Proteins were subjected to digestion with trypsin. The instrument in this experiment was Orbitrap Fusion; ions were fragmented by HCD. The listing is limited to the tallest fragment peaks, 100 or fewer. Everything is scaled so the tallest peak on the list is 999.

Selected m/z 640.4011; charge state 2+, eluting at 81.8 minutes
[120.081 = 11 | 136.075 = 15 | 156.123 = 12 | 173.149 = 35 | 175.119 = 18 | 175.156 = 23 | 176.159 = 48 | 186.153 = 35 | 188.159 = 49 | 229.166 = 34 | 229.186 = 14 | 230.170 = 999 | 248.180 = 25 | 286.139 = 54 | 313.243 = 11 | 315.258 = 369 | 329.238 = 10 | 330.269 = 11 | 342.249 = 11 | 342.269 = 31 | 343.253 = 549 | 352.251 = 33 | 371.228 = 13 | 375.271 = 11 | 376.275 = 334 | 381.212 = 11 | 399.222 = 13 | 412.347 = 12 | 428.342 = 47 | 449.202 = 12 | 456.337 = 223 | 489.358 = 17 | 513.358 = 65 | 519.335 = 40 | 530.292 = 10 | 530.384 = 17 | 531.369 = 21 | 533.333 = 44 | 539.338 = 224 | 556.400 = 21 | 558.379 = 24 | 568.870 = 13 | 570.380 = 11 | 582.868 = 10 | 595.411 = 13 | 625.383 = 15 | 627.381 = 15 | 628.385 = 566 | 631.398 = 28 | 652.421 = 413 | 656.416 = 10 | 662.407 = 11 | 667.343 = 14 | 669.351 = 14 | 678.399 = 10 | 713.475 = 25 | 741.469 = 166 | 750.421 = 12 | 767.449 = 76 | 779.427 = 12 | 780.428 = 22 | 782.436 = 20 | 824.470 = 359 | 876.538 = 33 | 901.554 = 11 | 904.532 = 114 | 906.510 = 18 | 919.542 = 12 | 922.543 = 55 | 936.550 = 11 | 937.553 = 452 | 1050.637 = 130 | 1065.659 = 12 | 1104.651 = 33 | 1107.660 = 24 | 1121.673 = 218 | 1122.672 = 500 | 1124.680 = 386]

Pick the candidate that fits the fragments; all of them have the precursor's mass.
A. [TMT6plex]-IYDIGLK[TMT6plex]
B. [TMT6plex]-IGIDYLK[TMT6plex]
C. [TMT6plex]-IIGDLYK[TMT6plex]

The answer is C. Matched ions (b and y): 5 for A, 9 for B and 12 for C.

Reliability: secure
Peak identities:
136.075,imm(Y)
230.170,cleaved tag
286.139,internal IGD
315.258,a1+
343.253,b1+
376.275,y1+
399.222,internal IGDL
428.342,a2+
449.202,internal GDLY
456.337,b2+
513.358,b3+
539.338,y2+
628.385,b4+
631.398,precursor-H2O++
652.421,y3+
713.475,a5+
741.469,b5+
750.421,y4-NH3+
767.449,y4+
824.470,y5+
876.538,a6+
904.532,b6+
919.542,y6-H2O+
937.553,y6+